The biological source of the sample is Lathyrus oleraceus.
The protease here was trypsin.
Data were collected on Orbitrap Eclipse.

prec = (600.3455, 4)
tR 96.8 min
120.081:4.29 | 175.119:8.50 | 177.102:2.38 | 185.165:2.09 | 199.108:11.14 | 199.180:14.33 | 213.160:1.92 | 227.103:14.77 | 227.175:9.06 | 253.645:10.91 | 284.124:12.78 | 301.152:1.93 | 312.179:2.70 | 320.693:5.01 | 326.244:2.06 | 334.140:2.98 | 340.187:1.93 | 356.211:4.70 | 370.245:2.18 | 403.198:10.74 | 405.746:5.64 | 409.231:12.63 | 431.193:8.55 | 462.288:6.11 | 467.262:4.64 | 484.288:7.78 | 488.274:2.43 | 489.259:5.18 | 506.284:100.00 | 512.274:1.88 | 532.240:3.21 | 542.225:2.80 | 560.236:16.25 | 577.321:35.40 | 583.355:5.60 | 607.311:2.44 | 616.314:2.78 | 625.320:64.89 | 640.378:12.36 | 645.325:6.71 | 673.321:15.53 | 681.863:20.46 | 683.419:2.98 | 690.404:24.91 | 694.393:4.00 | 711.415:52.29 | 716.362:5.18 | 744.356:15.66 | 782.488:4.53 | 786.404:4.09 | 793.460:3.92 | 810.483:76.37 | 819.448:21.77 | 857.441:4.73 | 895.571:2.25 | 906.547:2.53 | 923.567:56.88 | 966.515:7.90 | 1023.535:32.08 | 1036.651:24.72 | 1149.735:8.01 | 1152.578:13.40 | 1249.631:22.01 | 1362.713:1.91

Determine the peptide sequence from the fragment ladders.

At charge 4+, a precursor m/z of 600.3455 gives a neutral mass of 2397.353 Da.

y series from the C-terminal end, starting value H2O + H+ (19.018):
y1 175.119: +156.101 = R
y2 312.179: +137.060 = H
y3 409.231: +97.052 = P
y4 506.284: +97.053 = P
y5 577.321: +71.037 = A
y6 690.404: +113.083 = L/I
y7 819.448: +129.044 = E
y8 966.515: +147.067 = F
y9 1023.535: +57.020 = G
y10 1152.578: +129.043 = E
y11 1249.631: +97.053 = P
y12 1362.713: +113.082 = L/I
Intact peptide (MH+) less the final y ion: 1035.65 = a gap that this step does not resolve

In the b series, reading runs from the N-terminus and begins at a proton (1.007):
b 370.245: +369.238 = a gap that this step does not resolve
b 484.288: +114.043 = N
b 583.355: +99.067 = V
b 640.378: +57.023 = G
b 711.415: +71.037 = A
b 810.483: +99.068 = V
b 923.567: +113.084 = L/I
b 1036.651: +113.084 = L/I
b 1149.735: +113.084 = L/I

Partial sequence: [369.238 Da]NVGAVLLLPEGFELAPPHR. Leu and Ile weigh the same, so both are written L.

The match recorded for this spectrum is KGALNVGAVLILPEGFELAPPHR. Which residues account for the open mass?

KGAL weighs 369.238, for the gap of 369.238.
The whole peptide comes to 2397.353 Da, against 2397.353 measured.

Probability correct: 99%
Peak labels: 506.284 is y4 | 810.483 is b9 | 625.320 is y11++ | 923.567 is b10 | 711.415 is b8 | 577.321 is y5 | 1023.535 is y9 | 690.404 is y6 | 1036.651 is b11 | 1249.631 is y11 | 819.448 is y7 | 681.863 is y12++ | 560.236 is internal PEGFE | 673.321 is internal PEGFEL | 227.103 is internal PE | 199.180 is internal LI-CO | 1152.578 is y10 | 284.124 is internal PEG | 409.231 is y3 | 640.378 is b7 | 199.108 is internal PE-CO | 253.645 is y4++ | 227.175 is internal LI | 431.193 is internal PEGF | 175.119 is y1 | 1149.735 is b12 | 966.515 is y8 | 484.288 is b5 | 462.288 is b10++ | 405.746 is b9++ | 583.355 is b6 | 489.259 is y4-NH3 | 320.693 is b7++ | 356.211 is b8++ | 467.262 is b5-NH3 | 782.488 is a9 | 120.081 is b3-H2O++ | 694.393 is b8-NH3 | 793.460 is b9-NH3 | 334.140 is internal EGF | 683.419 is a8 | 616.314 is y11-H2O++ | 312.179 is y2 | 906.547 is b10-NH3 | 488.274 is y4-H2O | 895.571 is a10 | 370.245 is b4 | 185.165 is internal VL-CO | 326.244 is internal VLI | 340.187 is internal LPE | 213.160 is internal VL | 1362.713 is y12 | 512.274 is y9++